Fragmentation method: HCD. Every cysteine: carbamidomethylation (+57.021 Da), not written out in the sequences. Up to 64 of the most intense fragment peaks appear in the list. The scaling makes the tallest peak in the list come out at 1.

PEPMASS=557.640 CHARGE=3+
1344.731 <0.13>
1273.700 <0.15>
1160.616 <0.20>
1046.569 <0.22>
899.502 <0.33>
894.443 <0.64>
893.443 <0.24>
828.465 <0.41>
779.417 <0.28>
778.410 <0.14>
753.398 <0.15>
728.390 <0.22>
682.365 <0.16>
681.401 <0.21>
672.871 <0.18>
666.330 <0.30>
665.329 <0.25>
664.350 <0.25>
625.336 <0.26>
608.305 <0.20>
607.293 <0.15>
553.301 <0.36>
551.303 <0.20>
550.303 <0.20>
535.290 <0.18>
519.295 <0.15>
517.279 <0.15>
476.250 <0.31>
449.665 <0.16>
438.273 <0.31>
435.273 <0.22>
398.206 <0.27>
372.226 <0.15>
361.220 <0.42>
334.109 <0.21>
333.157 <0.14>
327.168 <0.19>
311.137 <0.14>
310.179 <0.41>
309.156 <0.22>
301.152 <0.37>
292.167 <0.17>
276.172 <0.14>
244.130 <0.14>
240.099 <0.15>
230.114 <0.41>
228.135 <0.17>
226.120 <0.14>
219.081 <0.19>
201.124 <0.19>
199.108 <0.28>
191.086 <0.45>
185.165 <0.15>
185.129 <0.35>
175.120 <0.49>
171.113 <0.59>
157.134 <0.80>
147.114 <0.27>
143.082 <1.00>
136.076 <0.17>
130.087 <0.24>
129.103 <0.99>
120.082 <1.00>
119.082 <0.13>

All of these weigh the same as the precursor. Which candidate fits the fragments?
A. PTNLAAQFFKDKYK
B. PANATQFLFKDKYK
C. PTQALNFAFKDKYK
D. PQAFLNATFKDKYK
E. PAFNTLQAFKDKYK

Result: C, PTQALNFAFKDKYK.

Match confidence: very likely
Peak labels:
* 120.082 = imm(F)
* 129.103 = y1-H2O
* 130.087 = y1-NH3
* 136.076 = imm(Y)
* 147.114 = y1
* 157.134 = internal-AL-CO
* 171.113 = a2
* 185.129 = internal-AL
* 199.108 = b2
* 228.135 = internal-LN
* 230.114 = internal-TQ
* 244.130 = internal-KD
* 276.172 = internal-FK
* 292.167 = y2-H2O
* 301.152 = internal-TQA
* 309.156 = b3-H2O
* 310.179 = y2
* 327.168 = b3
* 333.157 = internal-NFA
* 372.226 = internal-KDK
* 398.206 = b4
* 438.273 = y3
* 519.295 = internal-FKDK
* 535.290 = y4-H2O
* 553.301 = y4
* 608.305 = b6-NH3
* 625.336 = b6
* 672.871 = y11²⁺
* 681.401 = y5
* 728.390 = y12-NH3²⁺
* 828.465 = y6
* 899.502 = y7
* 1046.569 = y8
* 1160.616 = y9
* 1273.700 = y10
* 1344.731 = y11